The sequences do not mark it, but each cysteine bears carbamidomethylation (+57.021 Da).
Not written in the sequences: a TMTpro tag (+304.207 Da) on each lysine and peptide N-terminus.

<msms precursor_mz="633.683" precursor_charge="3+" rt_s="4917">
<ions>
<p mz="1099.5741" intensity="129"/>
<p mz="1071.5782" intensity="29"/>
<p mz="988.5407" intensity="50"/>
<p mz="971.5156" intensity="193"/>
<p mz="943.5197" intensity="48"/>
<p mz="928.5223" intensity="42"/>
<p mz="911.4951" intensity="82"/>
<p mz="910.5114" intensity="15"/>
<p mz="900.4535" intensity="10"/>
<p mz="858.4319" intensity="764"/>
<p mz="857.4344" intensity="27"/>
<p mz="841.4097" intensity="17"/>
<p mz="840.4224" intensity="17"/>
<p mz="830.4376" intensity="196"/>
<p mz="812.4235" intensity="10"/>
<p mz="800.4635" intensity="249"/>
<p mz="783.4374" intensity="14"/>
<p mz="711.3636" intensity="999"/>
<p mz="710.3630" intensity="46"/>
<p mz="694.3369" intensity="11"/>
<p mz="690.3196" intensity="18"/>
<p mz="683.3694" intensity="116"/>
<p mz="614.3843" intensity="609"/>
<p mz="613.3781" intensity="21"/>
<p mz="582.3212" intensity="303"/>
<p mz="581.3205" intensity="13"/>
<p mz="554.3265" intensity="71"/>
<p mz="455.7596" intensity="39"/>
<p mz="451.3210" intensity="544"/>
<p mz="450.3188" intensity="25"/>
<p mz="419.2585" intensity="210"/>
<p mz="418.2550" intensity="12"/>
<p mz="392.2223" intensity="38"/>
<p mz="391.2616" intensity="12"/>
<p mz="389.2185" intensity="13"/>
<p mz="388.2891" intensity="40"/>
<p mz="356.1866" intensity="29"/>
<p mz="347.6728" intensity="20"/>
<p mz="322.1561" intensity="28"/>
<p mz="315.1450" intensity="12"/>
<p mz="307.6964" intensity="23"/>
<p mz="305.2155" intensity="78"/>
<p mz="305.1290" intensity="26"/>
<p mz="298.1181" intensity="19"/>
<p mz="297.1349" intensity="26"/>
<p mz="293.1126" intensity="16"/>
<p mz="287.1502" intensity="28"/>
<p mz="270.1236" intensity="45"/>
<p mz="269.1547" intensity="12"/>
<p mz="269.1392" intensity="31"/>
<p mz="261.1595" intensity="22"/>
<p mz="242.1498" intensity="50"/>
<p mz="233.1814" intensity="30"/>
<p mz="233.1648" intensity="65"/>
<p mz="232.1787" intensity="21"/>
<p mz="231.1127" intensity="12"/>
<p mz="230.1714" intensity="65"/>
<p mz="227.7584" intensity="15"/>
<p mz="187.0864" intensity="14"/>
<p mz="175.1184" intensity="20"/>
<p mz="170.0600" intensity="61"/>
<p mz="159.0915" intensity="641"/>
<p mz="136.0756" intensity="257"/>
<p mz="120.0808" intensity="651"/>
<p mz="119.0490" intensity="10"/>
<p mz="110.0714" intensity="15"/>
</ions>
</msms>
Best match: NYEFLQWYK
Probability correct: 99%
Competing matches: nothing close
PTMs: only the fixed ones | Formula: C80[13C]14H133N15[15N]4O22 | Calculated monoisotopic mass: 1898.0224 Da | Matched intensity: 89% | Backbone bonds with an ion: 8 of 8 | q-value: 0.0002 | From protein: Ribosome-releasing factor 2, mitochondrial (GFM2, Q969S9) | Position in protein: 356-364 | Protein's organism: Homo sapiens
Fragment matches: 120.0808 imm F, 136.0756 imm Y, 159.0915 imm W, 233.1648 int(FL-CO), 242.1498 int(LQ), 261.1595 int(FL), 287.1502 int(QW-CO), 293.1126 int(YE), 305.2155 intact tag, 307.6964 y2 2+, 315.1450 int(QW), 389.2185 int(FLQ), 391.2616 a1, 392.2223 y3-NH3 2+, 419.2585 b1, 451.3210 y1, 554.3265 a2, 582.3212 b2, 614.3843 y2, 683.3694 a3, 694.3369 b3-NH3, 711.3636 b3, 783.4374 y3-NH3, 800.4635 y3, 830.4376 a4, 840.4224 b4-H2O, 841.4097 b4-NH3, 858.4319 b4, 910.5114 y4-H2O, 911.4951 y4-NH3, 928.5223 y4, 943.5197 a5, 971.5156 b5, 1071.5782 a6, 1099.5741 b6

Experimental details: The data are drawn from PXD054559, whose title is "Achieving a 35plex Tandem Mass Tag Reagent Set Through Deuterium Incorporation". The material is from Homo sapiens. Proteolytic enzyme: trypsin. Peptides were fragmented with HCD.